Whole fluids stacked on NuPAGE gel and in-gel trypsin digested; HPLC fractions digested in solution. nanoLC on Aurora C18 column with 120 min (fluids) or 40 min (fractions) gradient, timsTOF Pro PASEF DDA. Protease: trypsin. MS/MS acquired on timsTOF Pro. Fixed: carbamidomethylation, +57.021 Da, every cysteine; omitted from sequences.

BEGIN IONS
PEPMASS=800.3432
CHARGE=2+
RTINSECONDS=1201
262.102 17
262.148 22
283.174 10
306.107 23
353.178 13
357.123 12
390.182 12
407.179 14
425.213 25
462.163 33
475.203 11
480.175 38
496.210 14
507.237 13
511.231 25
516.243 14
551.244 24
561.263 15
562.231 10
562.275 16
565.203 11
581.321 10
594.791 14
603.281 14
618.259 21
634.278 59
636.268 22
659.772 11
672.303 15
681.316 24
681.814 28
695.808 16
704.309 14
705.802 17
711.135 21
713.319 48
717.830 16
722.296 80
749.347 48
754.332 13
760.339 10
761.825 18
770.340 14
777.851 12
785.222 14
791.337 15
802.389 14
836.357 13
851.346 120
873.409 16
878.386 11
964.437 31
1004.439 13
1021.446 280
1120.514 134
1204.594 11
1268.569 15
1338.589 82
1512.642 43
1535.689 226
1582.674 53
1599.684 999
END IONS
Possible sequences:
#1 SSSAM(+15.99)VGIECHYSR, 0.99
PTMs: oxidation on M5; Molecular formula: C64H102N20O24S2; Calculated mass: 1598.6817 Da; Mass error: -6.2 ppm; Explained intensity: 75%; Bond coverage: 12 of 13; Source protein: Zona pellucida sperm-binding protein 3 (LOC109059198, A0A8C1VY51); Observed mass: 1598.672 Da
Identified fragments: 1599.684 prec | 1021.446 y8 | 1120.514 y9 | 851.346 y6 | 1338.589 y11 | 722.296 y5 | 634.278 y10++ | 713.319 y12++ | 749.347 b8 | 1512.642 y13 | 480.175 b5 | 462.163 b5-H2O | 964.437 y7 | 681.814 y12-CH4SO++ isotope | 511.231 y8++ | 425.213 y3 | 681.316 y12-CH4SO++ | 262.148 y2 | 636.268 b7 | 618.259 b7-H2O | 262.102 b3 | 562.275 y4 | 791.337 prec-H2O++ | 704.309 y12-H2O++ | 1004.439 y8-NH3 | 878.386 b9